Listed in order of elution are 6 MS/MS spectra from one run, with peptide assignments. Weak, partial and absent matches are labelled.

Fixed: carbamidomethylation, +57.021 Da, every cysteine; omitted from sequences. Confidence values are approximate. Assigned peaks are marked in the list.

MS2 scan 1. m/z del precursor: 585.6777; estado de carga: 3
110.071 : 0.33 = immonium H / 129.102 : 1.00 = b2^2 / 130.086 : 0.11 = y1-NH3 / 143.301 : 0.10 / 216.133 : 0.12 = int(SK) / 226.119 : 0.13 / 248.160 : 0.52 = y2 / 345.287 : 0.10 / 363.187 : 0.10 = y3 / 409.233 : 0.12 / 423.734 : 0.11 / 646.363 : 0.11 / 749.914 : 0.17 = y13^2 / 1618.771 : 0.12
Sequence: KKPVSKHELVFVDTK, 0.60

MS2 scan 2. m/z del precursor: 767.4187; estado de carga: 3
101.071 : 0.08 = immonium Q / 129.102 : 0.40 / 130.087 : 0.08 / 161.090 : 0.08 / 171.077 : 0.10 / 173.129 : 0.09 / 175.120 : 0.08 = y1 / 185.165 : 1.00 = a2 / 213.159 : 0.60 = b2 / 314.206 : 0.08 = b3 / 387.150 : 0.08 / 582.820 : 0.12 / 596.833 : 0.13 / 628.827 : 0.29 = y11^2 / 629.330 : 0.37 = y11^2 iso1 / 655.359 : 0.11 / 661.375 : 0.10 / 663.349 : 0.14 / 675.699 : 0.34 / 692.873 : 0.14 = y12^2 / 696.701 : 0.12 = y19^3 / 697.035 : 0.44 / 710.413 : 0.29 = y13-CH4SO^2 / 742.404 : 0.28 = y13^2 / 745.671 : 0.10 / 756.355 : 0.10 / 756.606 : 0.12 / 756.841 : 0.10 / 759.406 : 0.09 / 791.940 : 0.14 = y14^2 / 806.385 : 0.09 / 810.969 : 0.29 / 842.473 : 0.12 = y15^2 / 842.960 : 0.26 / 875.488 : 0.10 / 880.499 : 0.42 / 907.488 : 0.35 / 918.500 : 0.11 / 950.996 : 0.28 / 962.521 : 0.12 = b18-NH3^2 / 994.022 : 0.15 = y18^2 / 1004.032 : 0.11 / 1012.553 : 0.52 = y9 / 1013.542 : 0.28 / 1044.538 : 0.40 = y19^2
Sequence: IVTSSETVVKPM[+15.9949]TRPQAVNAR, 0.90
Modifications: oxidation on M12
Molecular formula: C97H170N30O32S

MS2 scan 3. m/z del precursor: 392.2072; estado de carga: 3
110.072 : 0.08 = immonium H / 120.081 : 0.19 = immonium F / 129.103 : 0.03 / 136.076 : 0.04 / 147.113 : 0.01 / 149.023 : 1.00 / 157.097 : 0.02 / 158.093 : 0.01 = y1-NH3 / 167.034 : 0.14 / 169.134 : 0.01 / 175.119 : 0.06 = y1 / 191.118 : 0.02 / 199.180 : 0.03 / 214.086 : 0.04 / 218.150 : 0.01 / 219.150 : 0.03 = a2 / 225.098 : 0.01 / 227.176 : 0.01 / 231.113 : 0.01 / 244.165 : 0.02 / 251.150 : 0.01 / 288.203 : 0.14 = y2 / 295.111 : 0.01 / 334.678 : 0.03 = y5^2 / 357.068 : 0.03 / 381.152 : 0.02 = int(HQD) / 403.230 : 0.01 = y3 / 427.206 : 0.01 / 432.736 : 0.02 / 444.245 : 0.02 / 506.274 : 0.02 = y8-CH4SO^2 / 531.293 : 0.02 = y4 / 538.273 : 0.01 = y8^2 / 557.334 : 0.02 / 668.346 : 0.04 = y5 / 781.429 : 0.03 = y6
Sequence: VFM[+15.9949]LHQDLR, 0.99
Modifications: oxidation on M3
Molecular formula: C52H83N15O14S

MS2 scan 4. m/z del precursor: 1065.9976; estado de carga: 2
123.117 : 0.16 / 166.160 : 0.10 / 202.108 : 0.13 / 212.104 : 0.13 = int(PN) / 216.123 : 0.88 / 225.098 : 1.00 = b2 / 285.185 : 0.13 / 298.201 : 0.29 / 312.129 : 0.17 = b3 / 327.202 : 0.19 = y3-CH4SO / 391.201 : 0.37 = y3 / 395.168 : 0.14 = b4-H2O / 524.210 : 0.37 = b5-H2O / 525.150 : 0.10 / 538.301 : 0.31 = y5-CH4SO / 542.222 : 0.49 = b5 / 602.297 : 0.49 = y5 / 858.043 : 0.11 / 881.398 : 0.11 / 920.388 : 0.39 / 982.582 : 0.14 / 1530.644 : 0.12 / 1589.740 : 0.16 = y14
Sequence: SHSTEPNLSSFLNDPNPM[+15.9949]K, 0.90
Modifications: oxidation on M18
Molecular formula: C90H139N25O33S

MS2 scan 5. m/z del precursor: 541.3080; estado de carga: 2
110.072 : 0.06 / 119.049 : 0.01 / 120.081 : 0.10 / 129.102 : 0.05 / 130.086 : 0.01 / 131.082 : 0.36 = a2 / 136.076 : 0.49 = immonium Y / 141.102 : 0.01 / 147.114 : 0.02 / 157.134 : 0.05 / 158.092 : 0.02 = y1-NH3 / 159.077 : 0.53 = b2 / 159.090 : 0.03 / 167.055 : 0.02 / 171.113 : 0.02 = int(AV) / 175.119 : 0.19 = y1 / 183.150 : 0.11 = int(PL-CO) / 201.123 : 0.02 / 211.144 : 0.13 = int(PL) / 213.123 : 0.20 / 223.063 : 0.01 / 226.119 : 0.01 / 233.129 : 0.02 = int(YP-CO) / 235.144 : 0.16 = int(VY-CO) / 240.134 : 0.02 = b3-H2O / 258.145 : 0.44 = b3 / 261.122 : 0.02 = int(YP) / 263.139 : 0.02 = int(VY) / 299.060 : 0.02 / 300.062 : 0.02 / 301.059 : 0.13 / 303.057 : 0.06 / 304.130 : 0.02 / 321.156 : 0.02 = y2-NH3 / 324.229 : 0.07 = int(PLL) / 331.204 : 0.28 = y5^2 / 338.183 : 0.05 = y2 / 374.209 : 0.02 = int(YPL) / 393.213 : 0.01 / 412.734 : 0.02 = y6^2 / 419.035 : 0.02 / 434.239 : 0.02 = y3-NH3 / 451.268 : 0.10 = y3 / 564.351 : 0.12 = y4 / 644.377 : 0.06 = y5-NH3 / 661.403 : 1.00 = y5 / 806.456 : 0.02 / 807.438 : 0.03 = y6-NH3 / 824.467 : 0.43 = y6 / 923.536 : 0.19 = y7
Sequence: SAVYPLLYR, 0.99
Modifications: none
Molecular formula: C52H80N12O13

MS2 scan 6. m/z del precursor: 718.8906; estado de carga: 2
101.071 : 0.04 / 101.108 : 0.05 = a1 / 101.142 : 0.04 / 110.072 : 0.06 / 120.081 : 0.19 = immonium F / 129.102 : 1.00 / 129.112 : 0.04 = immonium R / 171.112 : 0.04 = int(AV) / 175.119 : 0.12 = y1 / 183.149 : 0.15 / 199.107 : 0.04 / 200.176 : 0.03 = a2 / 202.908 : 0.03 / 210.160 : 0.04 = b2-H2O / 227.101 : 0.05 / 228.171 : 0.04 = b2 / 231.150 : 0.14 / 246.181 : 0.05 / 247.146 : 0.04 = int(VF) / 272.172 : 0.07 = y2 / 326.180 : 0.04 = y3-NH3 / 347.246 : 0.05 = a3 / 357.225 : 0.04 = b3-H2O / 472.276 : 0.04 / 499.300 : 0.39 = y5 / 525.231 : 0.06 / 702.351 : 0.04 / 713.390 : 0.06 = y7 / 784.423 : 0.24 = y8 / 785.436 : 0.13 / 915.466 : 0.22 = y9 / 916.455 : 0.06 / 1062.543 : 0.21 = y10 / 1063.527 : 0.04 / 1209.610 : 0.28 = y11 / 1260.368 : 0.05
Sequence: KVFFMAVDGVAPR, 0.99
Modifications: none
Molecular formula: C67H105N17O16S

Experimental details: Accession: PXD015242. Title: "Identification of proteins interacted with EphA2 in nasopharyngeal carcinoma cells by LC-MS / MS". Biological source: Homo sapiens. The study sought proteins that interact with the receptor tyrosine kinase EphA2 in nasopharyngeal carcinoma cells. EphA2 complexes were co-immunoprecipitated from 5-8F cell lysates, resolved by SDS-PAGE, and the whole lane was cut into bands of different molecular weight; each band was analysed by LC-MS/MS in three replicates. NP-40 lysates of 5-8F cells; anti-EphA2 co-immunoprecipitation with Protein G-Sepharose; SDS-PAGE with Coomassie staining; gel bands excised and in-gel trypsin digested; nanoLC-MS/MS on Q Exactive; Mascot search against Swiss-Prot human. Recorded for this sample: strain: 5-8F nasopharyngeal carcinoma cell line; material: cell lysate; health: nasopharyngeal carcinoma; extract: anti-EphA2 co-immunoprecipitate, SDS-PAGE in-gel tryptic digest. The proteins had been digested by trypsin. Acquired on Q Exactive with HCD.